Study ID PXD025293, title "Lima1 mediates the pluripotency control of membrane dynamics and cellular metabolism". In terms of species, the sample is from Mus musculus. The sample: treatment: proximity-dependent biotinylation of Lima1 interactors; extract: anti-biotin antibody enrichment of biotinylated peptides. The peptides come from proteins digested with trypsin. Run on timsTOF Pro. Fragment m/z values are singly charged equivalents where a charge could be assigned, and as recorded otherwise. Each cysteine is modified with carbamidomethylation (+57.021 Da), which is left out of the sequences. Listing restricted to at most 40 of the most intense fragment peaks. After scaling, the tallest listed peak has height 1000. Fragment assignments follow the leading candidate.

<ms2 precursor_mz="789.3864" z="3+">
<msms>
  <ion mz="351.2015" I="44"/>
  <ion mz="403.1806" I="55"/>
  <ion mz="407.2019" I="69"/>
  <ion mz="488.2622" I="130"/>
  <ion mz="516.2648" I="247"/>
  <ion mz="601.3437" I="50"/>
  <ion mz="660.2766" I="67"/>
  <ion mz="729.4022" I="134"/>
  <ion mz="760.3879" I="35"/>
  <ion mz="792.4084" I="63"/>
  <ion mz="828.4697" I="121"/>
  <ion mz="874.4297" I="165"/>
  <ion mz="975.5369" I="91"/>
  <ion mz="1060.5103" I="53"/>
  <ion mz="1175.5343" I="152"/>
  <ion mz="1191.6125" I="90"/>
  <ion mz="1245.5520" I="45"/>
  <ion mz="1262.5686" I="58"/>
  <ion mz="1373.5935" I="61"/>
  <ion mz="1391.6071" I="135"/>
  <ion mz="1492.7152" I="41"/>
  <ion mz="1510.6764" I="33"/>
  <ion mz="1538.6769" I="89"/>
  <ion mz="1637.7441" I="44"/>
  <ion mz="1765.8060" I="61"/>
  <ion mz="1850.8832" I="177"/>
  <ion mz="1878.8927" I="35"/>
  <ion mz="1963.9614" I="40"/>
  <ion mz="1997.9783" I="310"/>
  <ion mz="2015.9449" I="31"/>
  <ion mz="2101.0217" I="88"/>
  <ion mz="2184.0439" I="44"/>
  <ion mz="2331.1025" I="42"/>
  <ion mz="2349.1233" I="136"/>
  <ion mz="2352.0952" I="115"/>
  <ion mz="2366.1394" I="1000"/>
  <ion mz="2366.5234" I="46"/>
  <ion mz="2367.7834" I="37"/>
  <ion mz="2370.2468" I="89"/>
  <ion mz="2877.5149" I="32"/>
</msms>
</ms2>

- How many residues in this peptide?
  Peptide length = 19 residues.

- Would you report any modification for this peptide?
  No reportable modification.

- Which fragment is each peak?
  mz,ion
351.2015,y3
488.2622,y4
601.3437,y5
729.4022,y6
828.4697,y7
975.5369,y8
1191.6125,y10
1492.7152,y12
1850.8832,y15
1963.9614,y16
2101.0217,y17
403.1806,b3
516.2648,b4
760.3879,b6
874.4297,b7
1060.5103,b8
1175.5343,b9
1262.5686,b10
1391.6071,b11
1538.6769,b12
1637.7441,b13
1765.8060,b14
1878.8927,b15
2015.9449,b16
1373.5935,b11-H2O
1510.6764,a12
2366.1394,precursor
660.2766,int PFNWD

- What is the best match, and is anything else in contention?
  HQHIPFNWDSEFVQLHFGK (confidence 99%)

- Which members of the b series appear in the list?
  b3, b4, b6, b7, b8, b9, b10, b11, b12, b13, b14, b15 and b16.

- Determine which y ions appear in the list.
  y3, y4, y5, y6, y7, y8, y10, y12, y15, y16 and y17.